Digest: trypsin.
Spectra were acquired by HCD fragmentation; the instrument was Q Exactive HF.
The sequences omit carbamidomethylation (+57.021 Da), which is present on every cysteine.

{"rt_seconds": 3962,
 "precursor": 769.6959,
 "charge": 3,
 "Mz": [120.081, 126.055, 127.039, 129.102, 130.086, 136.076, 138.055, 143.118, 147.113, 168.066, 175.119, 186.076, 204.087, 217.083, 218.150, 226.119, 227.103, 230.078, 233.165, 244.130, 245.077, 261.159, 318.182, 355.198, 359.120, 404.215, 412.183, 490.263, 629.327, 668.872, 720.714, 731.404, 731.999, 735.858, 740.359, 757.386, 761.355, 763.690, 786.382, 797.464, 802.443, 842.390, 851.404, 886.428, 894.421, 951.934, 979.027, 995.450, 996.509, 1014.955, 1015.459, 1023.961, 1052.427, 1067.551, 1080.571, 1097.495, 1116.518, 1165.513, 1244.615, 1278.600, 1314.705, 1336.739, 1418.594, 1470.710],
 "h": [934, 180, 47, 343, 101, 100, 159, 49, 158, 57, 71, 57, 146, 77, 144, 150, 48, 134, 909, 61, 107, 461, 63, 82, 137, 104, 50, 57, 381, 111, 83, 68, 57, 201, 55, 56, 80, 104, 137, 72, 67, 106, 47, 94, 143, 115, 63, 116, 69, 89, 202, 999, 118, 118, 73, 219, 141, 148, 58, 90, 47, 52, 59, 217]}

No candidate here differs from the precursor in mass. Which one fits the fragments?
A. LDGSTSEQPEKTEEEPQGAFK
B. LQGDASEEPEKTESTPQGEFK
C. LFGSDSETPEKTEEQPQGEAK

Answer C: LFGSDSETPEKTEEQPQGEAK. The matched b and y ions number 2 for A, 2 for B and 18 for C.

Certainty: 99%
Interpreted peaks: y1+ = 147.113 | y2+ = 218.150 | y4+ = 404.215 | y6+ = 629.327 | y7+ = 757.386 | y8+ = 886.428 | y10+ = 1116.518 | y11+ = 1244.615 | y13+ = 1470.710 | y13++ = 735.858 | y14++ = 786.382 | y16++ = 894.421 | y17++ = 951.934 | y18++ = 995.450 | y19++ = 1023.961 | y20++ = 1097.495 | y20+++ = 731.999 | b2+ = 261.159 | b3+ = 318.182 | y1-H2O+ = 129.102 | y1-NH3+ = 130.086 | y7-NH3+ = 740.359 | y15-NH3++ = 842.390 | y19-H2O++ = 1014.955 | a2+ = 233.165 | precursor-H2O+++ = 763.690 | internal SE = 217.083 | internal QP = 226.119 | internal PE = 227.103 | internal PEK = 355.198 | internal PQGE = 412.183 | immonium F = 120.081 | y19-H2O++ isotope = 1015.459